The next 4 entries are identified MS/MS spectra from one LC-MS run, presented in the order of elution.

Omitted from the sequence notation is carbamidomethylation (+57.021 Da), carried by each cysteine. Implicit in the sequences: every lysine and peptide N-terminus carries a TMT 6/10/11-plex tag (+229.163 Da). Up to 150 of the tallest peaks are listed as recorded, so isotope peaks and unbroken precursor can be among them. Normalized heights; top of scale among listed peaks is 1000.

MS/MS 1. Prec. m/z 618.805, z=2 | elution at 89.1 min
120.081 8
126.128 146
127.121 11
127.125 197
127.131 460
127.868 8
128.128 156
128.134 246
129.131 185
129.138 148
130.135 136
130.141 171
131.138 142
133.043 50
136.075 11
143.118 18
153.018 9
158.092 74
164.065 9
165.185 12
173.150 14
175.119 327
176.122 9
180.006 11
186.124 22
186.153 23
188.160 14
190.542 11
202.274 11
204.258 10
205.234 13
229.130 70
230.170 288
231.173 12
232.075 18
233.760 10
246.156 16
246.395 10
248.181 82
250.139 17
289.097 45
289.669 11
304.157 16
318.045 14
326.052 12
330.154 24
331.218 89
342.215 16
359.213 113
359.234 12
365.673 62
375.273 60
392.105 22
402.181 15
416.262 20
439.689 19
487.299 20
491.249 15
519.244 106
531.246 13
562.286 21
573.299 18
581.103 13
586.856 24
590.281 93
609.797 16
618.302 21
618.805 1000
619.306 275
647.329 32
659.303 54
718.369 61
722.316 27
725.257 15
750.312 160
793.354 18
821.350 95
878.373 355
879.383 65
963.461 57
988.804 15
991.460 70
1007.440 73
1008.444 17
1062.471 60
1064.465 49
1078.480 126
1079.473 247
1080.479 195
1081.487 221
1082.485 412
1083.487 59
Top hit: ECACAGLAR
Estimated probability: 99%
Observed mass: 1235.595 Da
Residues the ladder does not order: none
Assignments: p²⁺ (618.805), tag reporter (127.131), b6 (878.373), y1 (175.119), cleaved tag (230.170), p²⁺ isotope (619.306), tag reporter (128.134), tag reporter (127.125), tag reporter (129.131), tag reporter (130.141), b4 (750.312), tag reporter (128.128), tag reporter (129.138), tag reporter (126.128), tag reporter (131.138), tag reporter (130.135), b1 (359.213), b2 (519.244), b5 (821.350), b3 (590.281), a1 (331.218), y1-NH3 (158.092), b7 (991.460), y2-NH3 (229.130), b6 isotope (879.383), y7 (718.369), a7 (963.461), immonium C(cam) (133.043), int. CAG (289.097), y6 (647.329), a4 (722.316), int. CAC (392.105), a3 (562.286), y4 (416.262), y5 (487.299), int. CA (232.075), a5 (793.354), y2 (246.156), p-H2O²⁺ (609.797), y3-NH3 (342.215), int. CAGL (402.181), a2 (491.249), cleaved tag isotope (231.173), tag reporter (127.121), y1 isotope (176.122)

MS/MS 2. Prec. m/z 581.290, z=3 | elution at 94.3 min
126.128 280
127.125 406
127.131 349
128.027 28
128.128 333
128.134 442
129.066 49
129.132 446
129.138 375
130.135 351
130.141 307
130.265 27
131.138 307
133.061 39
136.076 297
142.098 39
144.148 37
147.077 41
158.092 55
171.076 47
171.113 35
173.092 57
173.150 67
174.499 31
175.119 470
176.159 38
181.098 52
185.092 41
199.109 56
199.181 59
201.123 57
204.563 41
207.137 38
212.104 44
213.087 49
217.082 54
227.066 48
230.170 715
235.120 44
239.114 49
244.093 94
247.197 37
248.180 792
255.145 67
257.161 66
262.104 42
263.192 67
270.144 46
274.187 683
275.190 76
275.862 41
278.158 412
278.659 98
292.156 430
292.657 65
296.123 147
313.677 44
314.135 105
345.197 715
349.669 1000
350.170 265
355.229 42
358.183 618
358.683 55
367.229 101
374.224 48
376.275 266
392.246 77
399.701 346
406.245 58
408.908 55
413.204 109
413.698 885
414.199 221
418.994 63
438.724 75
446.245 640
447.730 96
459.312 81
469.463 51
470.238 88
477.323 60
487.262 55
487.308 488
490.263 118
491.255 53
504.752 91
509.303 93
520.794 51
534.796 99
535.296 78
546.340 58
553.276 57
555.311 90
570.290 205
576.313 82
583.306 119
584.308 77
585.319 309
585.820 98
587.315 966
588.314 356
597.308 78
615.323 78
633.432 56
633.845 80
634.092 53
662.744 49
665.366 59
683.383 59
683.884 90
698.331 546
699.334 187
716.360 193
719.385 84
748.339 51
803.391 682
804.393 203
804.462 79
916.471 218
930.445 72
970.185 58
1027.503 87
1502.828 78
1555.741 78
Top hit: DTHDQLSEPSEVR
Estimated probability: 99%
Observed mass: 1740.848 Da
Residues the ladder does not order: S10-E11
Assignments: b4²⁺ (349.669), y5 (587.315), b5²⁺ (413.698), cleaved tag (230.170), b1 (345.197), y2 (274.187), y7 (803.391), b2 (446.245), b4 (698.331), y1 (175.119), tag reporter (129.132), tag reporter (128.134), b3²⁺ (292.156), tag reporter (127.125), tag reporter (129.138), y5 isotope (588.314), tag reporter (130.135), tag reporter (127.131), tag reporter (128.128), tag reporter (131.138), tag reporter (130.141), tag reporter (126.128), b4²⁺ isotope (350.170), b5²⁺ isotope (414.199), y8 (916.471), y5-NH3 (570.290), y7 isotope (804.393), y6 (716.360), b4 isotope (699.334), int. SEP-H2O (296.123), b3 (583.306), y4 (490.263), int. PSEV (413.204), int. SEP (314.135), int. DQ (244.093), b7-H2O²⁺ (504.752), a3 (555.311), b6²⁺ (470.238), y9-NH3 (1027.503), b3 isotope (584.308), y2 isotope (275.190), y2-NH3 (257.161), b3²⁺ isotope (292.657), int. LS (201.123), y1-NH3 (158.092), int. SE (217.082), int. TH (239.114), int. PS (185.092)

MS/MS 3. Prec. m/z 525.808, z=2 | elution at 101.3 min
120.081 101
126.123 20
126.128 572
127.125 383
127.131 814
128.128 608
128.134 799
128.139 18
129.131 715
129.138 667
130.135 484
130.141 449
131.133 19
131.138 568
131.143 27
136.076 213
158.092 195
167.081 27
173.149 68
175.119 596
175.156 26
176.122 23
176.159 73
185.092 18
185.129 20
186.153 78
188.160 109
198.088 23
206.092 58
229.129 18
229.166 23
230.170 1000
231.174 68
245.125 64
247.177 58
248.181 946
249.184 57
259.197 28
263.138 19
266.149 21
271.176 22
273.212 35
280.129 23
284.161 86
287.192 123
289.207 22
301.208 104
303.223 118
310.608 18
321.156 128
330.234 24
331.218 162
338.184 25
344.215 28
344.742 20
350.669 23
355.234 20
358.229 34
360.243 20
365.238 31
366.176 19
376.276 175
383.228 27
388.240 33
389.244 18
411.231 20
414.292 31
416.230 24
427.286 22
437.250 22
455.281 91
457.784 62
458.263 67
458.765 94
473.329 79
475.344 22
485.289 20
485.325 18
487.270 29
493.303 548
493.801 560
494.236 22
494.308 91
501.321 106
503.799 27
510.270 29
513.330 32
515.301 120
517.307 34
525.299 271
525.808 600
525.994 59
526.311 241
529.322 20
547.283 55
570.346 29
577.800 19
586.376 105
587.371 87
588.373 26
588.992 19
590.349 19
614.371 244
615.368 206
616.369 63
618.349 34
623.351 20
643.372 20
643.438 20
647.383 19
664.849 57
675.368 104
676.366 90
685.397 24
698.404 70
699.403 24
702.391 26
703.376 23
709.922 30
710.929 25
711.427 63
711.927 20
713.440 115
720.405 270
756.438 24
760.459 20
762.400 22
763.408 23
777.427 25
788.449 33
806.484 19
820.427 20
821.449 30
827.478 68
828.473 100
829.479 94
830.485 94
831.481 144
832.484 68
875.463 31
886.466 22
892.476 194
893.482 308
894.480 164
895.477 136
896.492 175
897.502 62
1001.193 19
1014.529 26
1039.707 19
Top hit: TPSVVYR
Estimated probability: 99%
Observed mass: 1049.601 Da
Residues the ladder does not order: none
Assignments: cleaved tag (230.170), tag reporter (127.131), tag reporter (128.134), tag reporter (129.131), tag reporter (129.138), tag reporter (128.128), p²⁺ (525.808), y1 (175.119), tag reporter (126.128), tag reporter (131.138), tag reporter (130.135), tag reporter (130.141), tag reporter (127.125), y6 (720.405), b4 (614.371), p²⁺ isotope (526.311), immonium Y (136.076), y1-NH3 (158.092), b1 (331.218), y2-NH3 (321.156), b3 (515.301), a1 (303.223), b5 (713.440), a4 (586.376), int. PSV (284.161), cleaved tag isotope (231.174), tag reporter (131.143), int. PSVV (383.228), y6-H2O (702.391), y2 (338.184), y1 isotope (176.122), y6-NH3 (703.376), y3 (437.250), int. PSV-H2O (266.149), tag reporter (126.123), y5 (623.351), tag reporter (131.133), tag reporter (128.139)

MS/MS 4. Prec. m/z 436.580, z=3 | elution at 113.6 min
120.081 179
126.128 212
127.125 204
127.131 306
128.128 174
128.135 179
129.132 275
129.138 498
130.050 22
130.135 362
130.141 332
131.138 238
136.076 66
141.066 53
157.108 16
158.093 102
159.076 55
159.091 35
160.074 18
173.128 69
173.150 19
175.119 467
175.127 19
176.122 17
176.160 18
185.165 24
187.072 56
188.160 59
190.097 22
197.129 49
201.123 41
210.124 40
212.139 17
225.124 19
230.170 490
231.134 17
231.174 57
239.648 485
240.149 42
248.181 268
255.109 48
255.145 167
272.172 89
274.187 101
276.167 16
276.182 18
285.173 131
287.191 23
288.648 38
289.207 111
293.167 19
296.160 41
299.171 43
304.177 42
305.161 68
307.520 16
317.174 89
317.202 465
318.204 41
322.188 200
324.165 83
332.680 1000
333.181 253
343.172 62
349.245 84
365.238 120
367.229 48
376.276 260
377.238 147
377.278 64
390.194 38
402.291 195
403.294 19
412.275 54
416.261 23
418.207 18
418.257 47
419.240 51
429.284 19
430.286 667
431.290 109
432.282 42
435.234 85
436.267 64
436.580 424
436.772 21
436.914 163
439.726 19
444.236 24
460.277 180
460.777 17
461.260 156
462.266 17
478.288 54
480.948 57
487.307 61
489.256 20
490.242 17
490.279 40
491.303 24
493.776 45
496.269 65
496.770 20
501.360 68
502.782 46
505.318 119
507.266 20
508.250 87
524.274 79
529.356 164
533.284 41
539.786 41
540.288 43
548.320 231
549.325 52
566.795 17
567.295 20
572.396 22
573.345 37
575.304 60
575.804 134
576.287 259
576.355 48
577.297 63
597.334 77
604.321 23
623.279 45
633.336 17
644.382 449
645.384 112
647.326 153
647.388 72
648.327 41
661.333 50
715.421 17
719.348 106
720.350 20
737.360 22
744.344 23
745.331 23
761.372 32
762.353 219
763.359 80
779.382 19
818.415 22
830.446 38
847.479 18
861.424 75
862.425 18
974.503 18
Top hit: SLVDADRFR
Estimated probability: 99%
Observed mass: 1306.718 Da
Residues the ladder does not order: none
Assignments: y5²⁺ (332.680), b2 (430.286), tag reporter (129.138), cleaved tag (230.170), y3²⁺ (239.648), y1 (175.119), b1 (317.202), b4 (644.382), p³⁺ (436.580), tag reporter (130.135), tag reporter (130.141), tag reporter (127.131), tag reporter (129.132), y4-NH3 (576.287), y5²⁺ isotope (333.181), tag reporter (131.138), y6-NH3 (762.353), tag reporter (126.128), tag reporter (127.125), y2 (322.188), a2 (402.291), y3-H2O (460.277), immonium F (120.081), tag reporter (128.135), tag reporter (128.128), b3 (529.356), p³⁺ isotope (436.914), y3-NH3 (461.260), y5-NH3 (647.326), b4 isotope (645.384), a1 (289.207), b2 isotope (431.290), y1-NH3 (158.093), y5-NH3²⁺ (324.165), y6-NH3 isotope (763.359), y7-NH3 (861.424), y2-NH3 (305.161), a3 (501.360), y8²⁺ (496.269), int. ADR (343.172), y4-H2O (575.304), cleaved tag isotope (231.174), int. DA (187.072), int. DA-CO (159.076), b2-H2O (412.275), y3 (478.288), b7²⁺ (493.776), y3²⁺ isotope (240.149), y2-H2O (304.177), b1 isotope (318.204), y5-NH3 isotope (648.327), b6 (830.446), y4-NH3²⁺ (288.648), y6²⁺ (390.194), y6-H2O (761.372), y8²⁺ isotope (496.770), y7²⁺ (439.726), y6 (779.382), a2 isotope (403.294), y7-NH3 isotope (862.425), y8-NH3 (974.503), b5 (715.421), int. ADRF (490.242), y3-NH3 isotope (462.266), y1 isotope (176.122), y3-NH3²⁺ (231.134), y1-H2O (157.108)

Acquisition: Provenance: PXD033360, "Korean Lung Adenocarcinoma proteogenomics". Taxonomy: Homo sapiens. Experimental condition: material: lung tissue; clinical group: never-smoker lung adenocarcinoma without EGFR or ALK alteration; extract: tryptic peptides, high-pH reversed-phase fraction, global proteome; fraction: 19. Digestion enzyme: trypsin. Instrument: Q Exactive; fragmentation: HCD.